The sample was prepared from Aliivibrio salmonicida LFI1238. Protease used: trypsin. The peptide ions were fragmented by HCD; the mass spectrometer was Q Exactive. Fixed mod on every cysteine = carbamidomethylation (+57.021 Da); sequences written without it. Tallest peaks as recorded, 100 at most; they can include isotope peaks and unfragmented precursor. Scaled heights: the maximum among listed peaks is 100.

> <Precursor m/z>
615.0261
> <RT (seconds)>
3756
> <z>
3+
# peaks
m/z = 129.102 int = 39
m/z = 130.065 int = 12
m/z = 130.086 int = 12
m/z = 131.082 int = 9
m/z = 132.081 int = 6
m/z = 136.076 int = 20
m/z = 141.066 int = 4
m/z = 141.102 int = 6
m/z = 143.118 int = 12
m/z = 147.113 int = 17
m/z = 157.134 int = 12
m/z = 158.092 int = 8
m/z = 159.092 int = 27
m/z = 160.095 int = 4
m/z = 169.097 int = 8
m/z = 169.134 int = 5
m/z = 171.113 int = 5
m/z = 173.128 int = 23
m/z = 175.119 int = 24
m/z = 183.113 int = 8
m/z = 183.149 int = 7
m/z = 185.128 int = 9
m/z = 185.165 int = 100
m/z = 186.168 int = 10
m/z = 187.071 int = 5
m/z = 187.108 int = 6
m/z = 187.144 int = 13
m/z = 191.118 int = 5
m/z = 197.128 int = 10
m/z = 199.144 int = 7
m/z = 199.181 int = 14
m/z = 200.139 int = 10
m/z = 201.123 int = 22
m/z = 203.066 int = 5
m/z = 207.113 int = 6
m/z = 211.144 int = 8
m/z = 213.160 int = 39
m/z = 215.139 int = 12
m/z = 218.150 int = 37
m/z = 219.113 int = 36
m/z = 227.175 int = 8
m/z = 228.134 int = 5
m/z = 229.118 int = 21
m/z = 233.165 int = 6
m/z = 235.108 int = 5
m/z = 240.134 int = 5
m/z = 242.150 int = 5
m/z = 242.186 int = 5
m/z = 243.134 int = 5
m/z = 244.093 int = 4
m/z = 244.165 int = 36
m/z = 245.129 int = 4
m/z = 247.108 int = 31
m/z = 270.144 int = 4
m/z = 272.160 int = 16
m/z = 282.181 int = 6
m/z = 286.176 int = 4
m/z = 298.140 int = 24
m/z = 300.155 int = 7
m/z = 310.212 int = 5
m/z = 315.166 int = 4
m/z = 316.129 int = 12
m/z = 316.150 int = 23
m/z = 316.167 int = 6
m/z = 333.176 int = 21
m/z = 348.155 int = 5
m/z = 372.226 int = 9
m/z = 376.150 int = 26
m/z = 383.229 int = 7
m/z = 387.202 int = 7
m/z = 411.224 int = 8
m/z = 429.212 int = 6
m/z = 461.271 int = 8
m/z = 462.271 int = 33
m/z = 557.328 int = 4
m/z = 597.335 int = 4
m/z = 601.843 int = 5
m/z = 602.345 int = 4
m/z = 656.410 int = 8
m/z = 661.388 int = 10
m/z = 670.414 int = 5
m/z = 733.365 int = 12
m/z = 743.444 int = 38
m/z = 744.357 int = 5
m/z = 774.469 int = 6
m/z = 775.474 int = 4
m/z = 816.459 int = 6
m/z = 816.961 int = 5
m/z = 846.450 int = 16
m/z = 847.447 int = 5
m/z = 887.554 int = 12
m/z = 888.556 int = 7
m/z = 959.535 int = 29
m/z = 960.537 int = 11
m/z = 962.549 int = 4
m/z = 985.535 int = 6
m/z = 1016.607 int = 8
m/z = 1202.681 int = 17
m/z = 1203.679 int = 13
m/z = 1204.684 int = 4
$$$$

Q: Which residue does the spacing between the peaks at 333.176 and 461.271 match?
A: Difference 128.095, in line with lysine (K) (residue mass 128.095).

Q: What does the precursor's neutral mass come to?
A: By the relation M = (m/z − 1.00728) × 3, M is 1842.056 Da.

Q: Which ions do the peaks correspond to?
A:
185.165 a2
129.102 y1-H2O
213.160 b2
218.150 y2
159.092 immonium W
316.150 y3-NH3
201.123 y2-NH3
333.176 y3
147.113 y1
1202.681 y10
272.160 y5-NH3^2+
1203.679 y10 isotope
887.554 y8
130.086 y1-NH3
200.139 y2-H2O
186.168 a2 isotope
661.388 y6
461.271 y4
1016.607 y9
888.556 y8 isotope
387.202 int(SIW)
774.469 y7
429.212 int(IWE)
601.843 y10^2+
1204.684 y10 2nd isotope
315.166 y3-H2O
775.474 y7 isotope
160.095 immonium W isotope
602.345 y10^2+ isotope

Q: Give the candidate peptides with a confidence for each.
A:
1. VILDSIWELLTVKN[+0.9840]AK [0.99]

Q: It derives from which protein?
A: Uncharacterized protein (VSAL_I2848, B6ENB4), residues 50 to 65.

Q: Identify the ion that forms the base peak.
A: Ion: a2. m/z: 185.165. Corresponds to the first 2 residues (VI), charge 1+, minus CO.

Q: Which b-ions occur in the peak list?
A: b2.